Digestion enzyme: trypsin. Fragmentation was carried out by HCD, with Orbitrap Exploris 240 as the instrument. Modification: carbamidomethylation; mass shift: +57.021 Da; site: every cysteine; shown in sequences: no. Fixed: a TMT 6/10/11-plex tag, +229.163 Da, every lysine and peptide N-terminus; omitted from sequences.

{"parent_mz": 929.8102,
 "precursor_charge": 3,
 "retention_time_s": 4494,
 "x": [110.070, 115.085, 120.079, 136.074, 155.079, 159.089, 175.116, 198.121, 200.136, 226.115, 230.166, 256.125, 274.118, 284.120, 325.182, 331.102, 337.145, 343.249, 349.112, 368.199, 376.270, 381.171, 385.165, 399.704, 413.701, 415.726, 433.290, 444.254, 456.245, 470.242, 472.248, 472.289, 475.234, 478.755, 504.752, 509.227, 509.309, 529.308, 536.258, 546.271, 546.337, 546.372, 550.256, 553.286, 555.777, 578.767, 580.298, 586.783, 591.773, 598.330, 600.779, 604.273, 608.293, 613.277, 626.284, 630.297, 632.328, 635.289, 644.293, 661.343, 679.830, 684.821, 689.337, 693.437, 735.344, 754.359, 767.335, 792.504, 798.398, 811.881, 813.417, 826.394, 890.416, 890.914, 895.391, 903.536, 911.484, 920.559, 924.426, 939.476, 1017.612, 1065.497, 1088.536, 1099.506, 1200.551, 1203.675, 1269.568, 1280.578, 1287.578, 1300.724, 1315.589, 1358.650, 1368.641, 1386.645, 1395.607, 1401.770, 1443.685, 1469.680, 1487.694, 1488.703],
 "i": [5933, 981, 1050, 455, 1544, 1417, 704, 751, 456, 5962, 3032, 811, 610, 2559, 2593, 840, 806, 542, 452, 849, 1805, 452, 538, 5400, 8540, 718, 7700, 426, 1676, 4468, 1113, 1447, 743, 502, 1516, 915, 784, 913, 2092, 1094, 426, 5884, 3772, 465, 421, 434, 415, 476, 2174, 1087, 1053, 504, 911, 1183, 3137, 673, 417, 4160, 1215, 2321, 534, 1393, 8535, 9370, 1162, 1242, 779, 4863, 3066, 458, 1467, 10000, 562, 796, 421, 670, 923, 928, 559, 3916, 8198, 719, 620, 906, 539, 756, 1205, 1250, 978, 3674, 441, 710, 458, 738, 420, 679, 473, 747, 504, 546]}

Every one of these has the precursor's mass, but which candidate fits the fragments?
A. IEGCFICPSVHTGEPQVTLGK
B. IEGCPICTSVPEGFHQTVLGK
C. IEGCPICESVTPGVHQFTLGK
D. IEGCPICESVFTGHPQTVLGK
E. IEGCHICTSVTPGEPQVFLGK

Candidate E.

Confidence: almost certain
Fragment assignments:
110.07,immonium H
120.08,immonium F
155.08,int. PG
198.12,int. PQ-CO
226.12,int. PQ
230.17,intact tag
256.13,int. TPG
274.12,int. IC
284.12,int. PGE
325.18,int. PQV
331.10,int. CTS-H2O
343.25,b(1)
349.11,int. CTS
376.27,y(1)
381.17,int. PGEP
385.17,int. TPGE
413.70,b(5)++
433.29,y(2)
470.24,b(6)++
472.25,int. PQVF
472.29,b(2)
509.23,int. PGEPQ
509.31,y(7)++
529.31,b(3)
546.37,y(3)
550.26,b(7)++
591.77,b(8)-H2O++
600.78,b(8)++
608.29,int. PGEPQV
635.29,b(9)-H2O++
644.29,b(9)++
661.34,a(4)
684.82,b(10)-H2O++
689.34,b(4)
693.44,y(4)
735.34,b(11)-H2O++
792.50,y(5)
798.40,a(5)
826.39,b(5)
903.54,y(6)-NH3
911.48,a(6)
920.56,y(6)
939.48,b(6)
1017.61,y(7)
1099.51,b(7)
1200.55,b(8)
1203.68,y(9)
1269.57,b(9)-H2O
1287.58,b(9)
1300.72,y(10)
1358.65,a(10)
1368.64,b(10)-H2O
1386.65,b(10)
1401.77,y(11)
1469.68,b(11)-H2O
1487.69,b(11)
1488.70,b(11) M+1